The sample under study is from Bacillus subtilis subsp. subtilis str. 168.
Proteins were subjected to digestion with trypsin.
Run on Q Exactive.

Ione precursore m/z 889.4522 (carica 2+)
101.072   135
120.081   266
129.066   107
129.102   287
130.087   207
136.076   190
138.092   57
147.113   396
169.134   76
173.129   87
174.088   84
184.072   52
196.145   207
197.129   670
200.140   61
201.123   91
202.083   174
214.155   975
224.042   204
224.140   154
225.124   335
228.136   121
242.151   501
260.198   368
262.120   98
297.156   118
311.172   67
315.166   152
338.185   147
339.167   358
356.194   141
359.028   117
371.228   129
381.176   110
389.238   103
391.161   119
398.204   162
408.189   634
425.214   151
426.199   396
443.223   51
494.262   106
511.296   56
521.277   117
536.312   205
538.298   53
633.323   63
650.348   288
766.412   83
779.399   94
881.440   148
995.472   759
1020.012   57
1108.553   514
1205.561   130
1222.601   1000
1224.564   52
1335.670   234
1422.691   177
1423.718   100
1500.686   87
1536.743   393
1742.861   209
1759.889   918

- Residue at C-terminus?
  Residue: lysine (K).

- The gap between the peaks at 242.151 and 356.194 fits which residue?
  Gap 114.043: asparagine (N), residue mass 114.043.

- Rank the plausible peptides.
  - QLNSLNLDTENFEIK	firm

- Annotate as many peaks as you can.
  101.072 a1, 120.081 imm. F, 129.102 y1-18, 130.087 y1-17, 147.113 y1, 173.129 internal SL-28, 174.088 internal NS-28, 184.072 internal NS-18, 200.140 internal LN-28, 201.123 internal SL, 202.083 internal NS, 214.155 a2, 224.140 b2-18, 225.124 b2-17, 228.136 internal LN, 242.151 b2, 260.198 y2, 262.120 internal NF, 297.156 internal LNS-18, 315.166 internal LNS, 338.185 b3-18, 339.167 b3-17, 356.194 b3, 371.228 y3-18, 389.238 y3, 391.161 internal ENF, 425.214 b4-18, 426.199 b4-17, 443.223 b4, 536.312 y4, 538.298 b5-18, 633.323 y5-17, 650.348 y5, 766.412 b7-17, 779.399 y6, 881.440 b8-17, 995.472 y8, 1108.553 y9, 1205.561 y10-17, 1222.601 y10, 1224.564 b11-18, 1335.670 y11, 1422.691 y12, 1500.686 b13-18, 1536.743 y13

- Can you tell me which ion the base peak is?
  The ion at m/z 1222.601 is y10, corresponding to the last 10 residues (NLDTENFEIK), charge 1+.